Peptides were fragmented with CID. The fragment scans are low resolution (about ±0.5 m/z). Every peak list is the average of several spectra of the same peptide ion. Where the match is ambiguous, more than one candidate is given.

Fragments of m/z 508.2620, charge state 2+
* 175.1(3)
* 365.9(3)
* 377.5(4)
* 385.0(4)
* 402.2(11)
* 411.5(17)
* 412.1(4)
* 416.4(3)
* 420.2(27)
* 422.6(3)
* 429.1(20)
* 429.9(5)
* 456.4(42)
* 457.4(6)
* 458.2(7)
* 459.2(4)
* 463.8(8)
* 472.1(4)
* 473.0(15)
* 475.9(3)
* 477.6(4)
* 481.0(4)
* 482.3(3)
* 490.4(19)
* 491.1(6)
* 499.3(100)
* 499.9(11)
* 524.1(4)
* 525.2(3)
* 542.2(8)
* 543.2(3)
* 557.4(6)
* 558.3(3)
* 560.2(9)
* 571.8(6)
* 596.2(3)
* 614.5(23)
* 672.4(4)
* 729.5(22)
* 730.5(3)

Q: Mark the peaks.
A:
175.1 → y1
456.4 → y4
557.4 → y5
614.5 → y6
729.5 → y7
473.0 → y9++
402.2 → b4
560.2 → b6
542.2 → b6-H2O
499.3 → precursor-H2O++
457.4 → y4 iso1
730.5 → y7 iso1

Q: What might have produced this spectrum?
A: {"ASQDGTPALR": "99%"}